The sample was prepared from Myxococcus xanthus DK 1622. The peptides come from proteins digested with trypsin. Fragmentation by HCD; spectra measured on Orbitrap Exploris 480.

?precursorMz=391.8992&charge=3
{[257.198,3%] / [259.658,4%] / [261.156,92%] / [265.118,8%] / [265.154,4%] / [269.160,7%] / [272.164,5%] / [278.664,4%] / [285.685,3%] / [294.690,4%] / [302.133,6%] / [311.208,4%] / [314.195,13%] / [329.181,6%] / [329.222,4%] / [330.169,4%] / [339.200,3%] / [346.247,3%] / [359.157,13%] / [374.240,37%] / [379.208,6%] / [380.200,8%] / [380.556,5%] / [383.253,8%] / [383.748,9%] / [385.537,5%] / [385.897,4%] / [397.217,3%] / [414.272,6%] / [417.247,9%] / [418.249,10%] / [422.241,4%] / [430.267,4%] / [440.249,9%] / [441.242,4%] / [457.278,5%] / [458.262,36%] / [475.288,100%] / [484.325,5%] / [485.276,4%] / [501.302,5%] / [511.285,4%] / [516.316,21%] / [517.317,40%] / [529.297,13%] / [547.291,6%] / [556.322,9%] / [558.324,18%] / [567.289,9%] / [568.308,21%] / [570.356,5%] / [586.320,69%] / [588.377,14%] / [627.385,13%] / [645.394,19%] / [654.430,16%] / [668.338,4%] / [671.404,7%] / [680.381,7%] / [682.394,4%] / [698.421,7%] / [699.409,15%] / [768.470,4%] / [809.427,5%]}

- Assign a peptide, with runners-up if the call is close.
  KVTEAGLTINK - 99%

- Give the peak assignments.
  y2 at 261.156 | b5(2+) at 265.154 | y5-18(2+) at 285.685 | y5(2+) at 294.690 | TEA internal at 302.133 | b3-18 at 311.208 | y6-18(2+) at 314.195 | TIN internal at 329.181 | b3 at 329.222 | VTE internal at 330.169 | TEAG internal at 359.157 | y3 at 374.240 | precursor-18(3+) at 385.897 | a4 at 430.267 | b4-18 at 440.249 | y4-18 at 457.278 | b4 at 458.262 | y4 at 475.288 | a5 at 501.302 | b5-18 at 511.285 | b5 at 529.297 | a6 at 558.324 | b6-18 at 568.308 | y5-18 at 570.356 | b6 at 586.320 | y5 at 588.377 | y6-18 at 627.385 | y6 at 645.394 | y7-18 at 698.421 | b7 at 699.409

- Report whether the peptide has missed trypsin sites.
  Missed cleavage count: 1; located after K1.

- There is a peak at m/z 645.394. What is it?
  m/z: 645.394 | Ion: y6 | Description: the last 6 residues (GLTINK), charge 1+

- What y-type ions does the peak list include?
  y2, y3, y4, y5 and y6.